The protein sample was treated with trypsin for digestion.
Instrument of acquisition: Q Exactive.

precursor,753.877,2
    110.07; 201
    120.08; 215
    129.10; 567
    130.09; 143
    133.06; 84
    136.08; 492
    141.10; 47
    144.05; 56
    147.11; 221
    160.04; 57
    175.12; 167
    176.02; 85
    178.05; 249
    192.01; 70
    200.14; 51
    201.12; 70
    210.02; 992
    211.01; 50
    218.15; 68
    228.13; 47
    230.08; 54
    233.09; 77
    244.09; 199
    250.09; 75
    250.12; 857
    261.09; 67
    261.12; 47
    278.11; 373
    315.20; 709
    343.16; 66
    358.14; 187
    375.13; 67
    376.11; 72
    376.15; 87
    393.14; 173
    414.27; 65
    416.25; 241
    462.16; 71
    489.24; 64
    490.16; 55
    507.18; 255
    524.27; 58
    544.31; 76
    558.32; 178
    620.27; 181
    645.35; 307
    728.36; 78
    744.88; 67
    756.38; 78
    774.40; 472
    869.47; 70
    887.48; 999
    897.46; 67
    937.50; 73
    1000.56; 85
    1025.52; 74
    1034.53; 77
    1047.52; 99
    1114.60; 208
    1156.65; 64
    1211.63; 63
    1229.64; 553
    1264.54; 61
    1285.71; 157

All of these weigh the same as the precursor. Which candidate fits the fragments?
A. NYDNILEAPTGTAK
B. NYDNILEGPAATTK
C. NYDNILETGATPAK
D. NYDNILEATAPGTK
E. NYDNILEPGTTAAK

(C)

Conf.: high, 99%
Matched peaks: 147.11 y1; 218.15 y2; 315.20 y3; 416.25 y4; 544.31 y6; 645.35 y7; 774.40 y8; 887.48 y9; 1000.56 y10; 1114.60 y11; 1229.64 y12; 278.11 b2; 393.14 b3; 507.18 b4; 620.27 b5; 129.10 y1-H2O; 130.09 y1-NH3; 200.14 y2-H2O; 201.12 y2-NH3; 756.38 y8-H2O; 869.47 y9-H2O; 1211.63 y12-H2O; 261.09 b2-NH3; 375.13 b3-H2O; 376.11 b3-NH3; 490.16 b4-NH3; 250.12 a2; 228.13 internal NI; 230.08 internal DN; 136.08 immonium Y